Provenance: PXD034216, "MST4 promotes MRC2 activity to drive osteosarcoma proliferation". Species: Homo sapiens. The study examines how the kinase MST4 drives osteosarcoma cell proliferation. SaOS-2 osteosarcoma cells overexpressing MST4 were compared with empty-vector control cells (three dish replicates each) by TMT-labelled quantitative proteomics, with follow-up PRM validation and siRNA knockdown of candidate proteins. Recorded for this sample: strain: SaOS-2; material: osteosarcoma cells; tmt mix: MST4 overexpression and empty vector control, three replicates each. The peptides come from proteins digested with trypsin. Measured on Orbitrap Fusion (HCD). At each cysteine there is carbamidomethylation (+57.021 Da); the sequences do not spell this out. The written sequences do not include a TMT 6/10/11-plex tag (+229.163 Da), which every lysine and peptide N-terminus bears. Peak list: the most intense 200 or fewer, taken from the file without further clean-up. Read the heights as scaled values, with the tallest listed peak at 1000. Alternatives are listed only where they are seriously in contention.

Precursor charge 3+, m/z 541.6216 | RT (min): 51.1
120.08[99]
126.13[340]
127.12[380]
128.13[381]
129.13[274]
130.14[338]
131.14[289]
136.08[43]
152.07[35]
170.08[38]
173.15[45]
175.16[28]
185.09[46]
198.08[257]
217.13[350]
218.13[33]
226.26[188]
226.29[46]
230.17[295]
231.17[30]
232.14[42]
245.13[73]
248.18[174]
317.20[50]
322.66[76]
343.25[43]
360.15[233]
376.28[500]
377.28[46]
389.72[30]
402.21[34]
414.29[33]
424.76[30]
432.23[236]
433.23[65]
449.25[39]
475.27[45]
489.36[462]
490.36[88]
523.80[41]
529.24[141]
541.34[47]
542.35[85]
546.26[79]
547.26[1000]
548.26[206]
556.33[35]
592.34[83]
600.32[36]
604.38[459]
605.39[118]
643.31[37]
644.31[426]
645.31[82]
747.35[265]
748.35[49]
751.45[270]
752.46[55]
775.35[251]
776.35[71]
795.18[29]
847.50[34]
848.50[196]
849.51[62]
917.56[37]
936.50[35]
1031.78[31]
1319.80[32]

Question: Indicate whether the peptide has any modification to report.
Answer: None.

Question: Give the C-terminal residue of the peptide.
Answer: K = lysine.

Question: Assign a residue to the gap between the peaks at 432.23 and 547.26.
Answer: It works out to 115.03, which fits aspartate (D) (residue mass 115.03).

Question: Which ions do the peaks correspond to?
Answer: 547.26 b3, 376.28 y1, 489.36 y2, 604.38 y3, 644.31 b4, 128.13 reporter, 127.12 reporter, 217.13 int(PF-CO), 126.13 reporter, 130.14 reporter, 230.17 cleaved tag, 131.14 reporter, 129.13 reporter, 751.45 y4, 747.35 a5, 775.35 b5, 432.23 b2, 360.15 int(PFD), 548.26 b3 isotope, 848.50 y5, 529.24 b3-H2O, 605.39 y3 isotope, 120.08 F immonium, 490.36 y2 isotope, 645.31 b4 isotope, 245.13 int(PF), 776.35 b5 isotope, 433.23 b2 isotope, 849.51 y5 isotope, 752.46 y4 isotope, 317.20 b1, 748.35 a5 isotope, 377.28 y1 isotope, 218.13 int(PF-CO) isotope, 424.76 y5^2+, 231.17 cleaved tag isotope

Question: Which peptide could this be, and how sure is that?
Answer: SDDPMPFDIK [99%]